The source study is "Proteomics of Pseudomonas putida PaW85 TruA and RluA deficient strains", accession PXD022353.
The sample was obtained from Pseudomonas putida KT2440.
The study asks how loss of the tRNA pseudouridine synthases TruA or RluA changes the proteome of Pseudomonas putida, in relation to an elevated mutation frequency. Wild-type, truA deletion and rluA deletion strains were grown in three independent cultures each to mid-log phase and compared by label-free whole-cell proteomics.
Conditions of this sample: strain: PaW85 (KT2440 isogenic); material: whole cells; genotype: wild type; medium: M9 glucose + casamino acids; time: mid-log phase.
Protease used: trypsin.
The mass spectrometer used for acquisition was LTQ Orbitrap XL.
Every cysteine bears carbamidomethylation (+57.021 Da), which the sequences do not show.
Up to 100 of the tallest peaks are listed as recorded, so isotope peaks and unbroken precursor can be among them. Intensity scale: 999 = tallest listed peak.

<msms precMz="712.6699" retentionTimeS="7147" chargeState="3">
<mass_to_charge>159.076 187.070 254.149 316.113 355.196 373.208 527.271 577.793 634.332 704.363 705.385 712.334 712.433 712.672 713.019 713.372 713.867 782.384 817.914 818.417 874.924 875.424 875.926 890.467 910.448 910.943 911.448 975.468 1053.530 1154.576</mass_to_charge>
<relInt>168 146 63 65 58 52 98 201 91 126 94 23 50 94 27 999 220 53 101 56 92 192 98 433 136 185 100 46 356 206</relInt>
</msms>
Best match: DAEAN(deam)AEEDRKFEELAAAR 75%; DAEANAEEDRKFEELAAAR selected as M+1 15%
Deamidation and a 13C precursor both add about 1 Da.
Protein's organism: Pseudomonas putida
Labelled peaks, taking the likeliest candidate:
875.424  y15++
910.943  y16++
159.076  a2
187.070  b2
817.914  y14++
911.448  y16++ M+1
875.926  y15++ M+1
316.113  b3
818.417  y14++ M+1
782.384  y13++
975.468  y17++